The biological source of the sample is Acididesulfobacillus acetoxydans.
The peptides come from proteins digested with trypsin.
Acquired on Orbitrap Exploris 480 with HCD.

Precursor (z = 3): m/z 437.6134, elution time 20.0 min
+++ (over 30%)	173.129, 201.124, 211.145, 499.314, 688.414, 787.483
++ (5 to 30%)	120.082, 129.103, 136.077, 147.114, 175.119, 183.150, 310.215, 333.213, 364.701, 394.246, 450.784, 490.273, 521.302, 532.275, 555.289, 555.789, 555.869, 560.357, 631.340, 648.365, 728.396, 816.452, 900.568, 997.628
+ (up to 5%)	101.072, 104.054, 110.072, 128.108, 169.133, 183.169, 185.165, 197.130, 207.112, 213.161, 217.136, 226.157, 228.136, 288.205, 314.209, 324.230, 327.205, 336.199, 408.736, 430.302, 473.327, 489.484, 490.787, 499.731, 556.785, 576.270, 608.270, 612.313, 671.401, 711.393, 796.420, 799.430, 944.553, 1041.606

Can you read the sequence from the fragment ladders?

The precursor has m/z 437.6134 and charge 3+, which gives a neutral mass of 1309.818 Da.

y ladder, read from the C-terminal end, beginning with water plus a proton (19.018):
y1 175.119: +156.101 = R
y2 288.205: +113.086 = L/I
y4 473.327: +185.122 = a gap that fits G + K (order open)
y5 560.357: +87.030 = S
y6 688.414: +128.057 = Q
y7 787.483: +99.069 = V
y8 900.568: +113.085 = L/I
y9 997.628: +97.060 = P
From the last y ion to the intact peptide (MH+): 313.20 = an open gap

b ions read from the N-terminal end; the starting point is a proton (1.007):
b2 201.124: +200.117 = a gap that fits L/I + S, or T + V (order open)
b3 314.209: +113.085 = L/I

From these steps alone: {200.117}LPLVQS{185.122}LR. L stands for leucine or isoleucine, which have the same mass.

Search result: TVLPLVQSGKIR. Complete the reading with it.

The gap of 200.117 is TV, calculated 200.116.
The gap of 185.122 is GK, calculated 185.116.
Total: 1309.808 Da calculated, 1309.818 Da from the precursor.

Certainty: 0.99
Marked peaks: 175.12 (y1), 288.21 (y2), 473.33 (y4), 560.36 (y5), 688.41 (y6), 787.48 (y7), 394.25 (y7^2), 900.57 (y8), 450.78 (y8^2), 997.63 (y9), 499.31 (y9^2), 333.21 (y9^3), 201.12 (b2), 314.21 (b3), 336.20 (y6-17^2), 173.13 (a2), 183.15 (LP-28 internal), 185.17 (VL-28 internal), 211.15 (LP internal), 213.16 (VL internal), 228.14 (VQ internal), 310.22 (VLP internal), 324.23 (LPL internal), 101.07 (Imm-Q)
Probable co-eluting peptide: IGVPKGDVDLAVK/3 at m/z 437.60, with 147.11 (y1), 430.30 (y4), 816.45 (y8), 944.55 (y9), 1041.61 (y10)